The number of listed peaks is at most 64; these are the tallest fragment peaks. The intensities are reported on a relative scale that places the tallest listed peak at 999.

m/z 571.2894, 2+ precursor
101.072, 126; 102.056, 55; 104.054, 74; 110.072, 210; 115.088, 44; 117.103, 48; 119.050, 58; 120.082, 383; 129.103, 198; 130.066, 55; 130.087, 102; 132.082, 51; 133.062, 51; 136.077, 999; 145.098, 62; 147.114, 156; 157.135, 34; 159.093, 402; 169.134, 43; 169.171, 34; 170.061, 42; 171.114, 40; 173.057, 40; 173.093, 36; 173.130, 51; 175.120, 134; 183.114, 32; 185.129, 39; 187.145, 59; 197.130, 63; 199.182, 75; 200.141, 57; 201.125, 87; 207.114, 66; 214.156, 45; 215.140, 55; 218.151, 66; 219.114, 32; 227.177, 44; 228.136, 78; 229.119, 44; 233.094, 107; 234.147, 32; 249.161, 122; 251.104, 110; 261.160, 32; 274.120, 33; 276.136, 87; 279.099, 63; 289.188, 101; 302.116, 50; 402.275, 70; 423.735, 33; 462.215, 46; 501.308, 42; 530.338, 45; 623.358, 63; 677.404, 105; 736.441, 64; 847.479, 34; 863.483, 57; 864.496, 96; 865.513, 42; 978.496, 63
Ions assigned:
  101.072 Imm-Q
  120.082 Imm-F
  129.103 y1-H2O
  130.087 y1-NH3
  136.077 Imm-Y
  147.114 y1
  157.135 IA-CO internal
  159.093 Imm-W
  185.129 IA internal
  200.141 y2-H2O
  201.125 y2-NH3
  218.151 y2
  251.104 a2
  274.120 DW-CO internal
  276.136 FQ internal
  279.099 b2
  289.188 y3
  302.116 DW internal
  402.275 y4
  423.735 y7-NH3++
  462.215 WFQ internal
  530.338 y5
  677.404 y6
  863.483 y7
Peptide: YDWFQIAAK
Confidence: 99%
Calculated mass: 1140.5604 Da; Bond coverage: 7 of 8; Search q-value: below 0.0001; Protein match: tRNA-splicing endonuclease subunit Sen2 (SEN2, Q5AF73); Residues: 315-323; Neutral mass: 1140.564 Da; Order taken from the database: Y1-D2

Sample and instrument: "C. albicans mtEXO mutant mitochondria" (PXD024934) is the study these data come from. The sample originates from Candida albicans. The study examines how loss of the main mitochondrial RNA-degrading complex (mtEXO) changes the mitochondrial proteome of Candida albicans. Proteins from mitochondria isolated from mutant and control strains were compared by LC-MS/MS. Recorded for this sample: material: isolated mitochondria; extract: FASP trypsin digest. Digestion protease: trypsin. These are HCD spectra acquired on LTQ Orbitrap Elite.